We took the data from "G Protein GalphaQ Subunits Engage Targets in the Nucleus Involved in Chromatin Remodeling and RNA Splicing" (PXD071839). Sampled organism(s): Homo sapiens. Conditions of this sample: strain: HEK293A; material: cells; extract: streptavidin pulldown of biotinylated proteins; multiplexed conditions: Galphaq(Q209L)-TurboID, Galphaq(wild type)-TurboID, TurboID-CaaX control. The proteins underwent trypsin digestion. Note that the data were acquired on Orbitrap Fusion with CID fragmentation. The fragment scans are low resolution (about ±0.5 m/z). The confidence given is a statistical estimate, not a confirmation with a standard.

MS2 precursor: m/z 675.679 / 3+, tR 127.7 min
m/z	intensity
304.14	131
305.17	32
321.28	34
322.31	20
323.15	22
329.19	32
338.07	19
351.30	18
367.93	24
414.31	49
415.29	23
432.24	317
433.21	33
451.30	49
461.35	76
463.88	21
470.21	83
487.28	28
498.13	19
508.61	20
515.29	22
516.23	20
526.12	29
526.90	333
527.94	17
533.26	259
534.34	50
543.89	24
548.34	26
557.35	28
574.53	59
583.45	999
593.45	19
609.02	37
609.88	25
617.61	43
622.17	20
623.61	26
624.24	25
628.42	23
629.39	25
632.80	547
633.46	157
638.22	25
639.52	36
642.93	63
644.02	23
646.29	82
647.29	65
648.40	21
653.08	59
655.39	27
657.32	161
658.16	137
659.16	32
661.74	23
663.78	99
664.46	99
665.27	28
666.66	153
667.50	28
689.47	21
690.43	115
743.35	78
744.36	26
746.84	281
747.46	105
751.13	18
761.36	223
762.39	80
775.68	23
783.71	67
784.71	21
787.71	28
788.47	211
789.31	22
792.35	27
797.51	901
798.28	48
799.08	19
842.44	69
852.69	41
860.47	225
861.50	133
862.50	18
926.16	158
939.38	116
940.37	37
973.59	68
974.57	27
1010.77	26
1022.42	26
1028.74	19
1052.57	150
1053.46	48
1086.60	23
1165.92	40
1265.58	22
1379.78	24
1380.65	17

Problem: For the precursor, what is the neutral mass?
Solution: 2024.015 Da, from (m/z − 1.00728) × 3.

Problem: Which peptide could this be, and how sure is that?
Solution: [TMTpro]-DEC[Carbamidomethyl]TELIVDLTQER
Estimated confidence: 99%

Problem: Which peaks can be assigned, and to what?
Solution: [(583.45, "b_7^2+"), (797.51, "b_11^2+"), (632.80, "b_8^2+"), (526.90, "b_6^2+"), (432.24, "y_3"), (746.84, "b_10^2+"), (533.26, "y_4"), (860.47, "y_7"), (761.36, "y_6"), (788.47, "b_11-18^2+"), (926.16, "b_13^2+"), (1052.57, "b_6"), (304.14, "y_2"), (939.38, "b_5"), (690.43, "b_9^2+"), (470.21, "b_5^2+"), (646.29, "y_5"), (762.39, "y_6 iso1"), (743.35, "y_6-18"), (842.44, "y_7-18"), (973.59, "y_8"), (534.34, "y_4 iso1"), (1053.46, "b_6 iso1"), (940.37, "b_5 iso1"), (433.21, "y_3 iso1"), (487.28, "y_8^2+"), (974.57, "y_8 iso1"), (792.35, "b_4-18"), (1379.78, "b_9"), (543.89, "y_9^2+"), (1086.60, "y_9"), (515.29, "y_4-18"), (1380.65, "b_9 iso1")]

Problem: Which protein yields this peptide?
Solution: Protein Daple (CCDC88C, Q9P219), residues 204 to 217.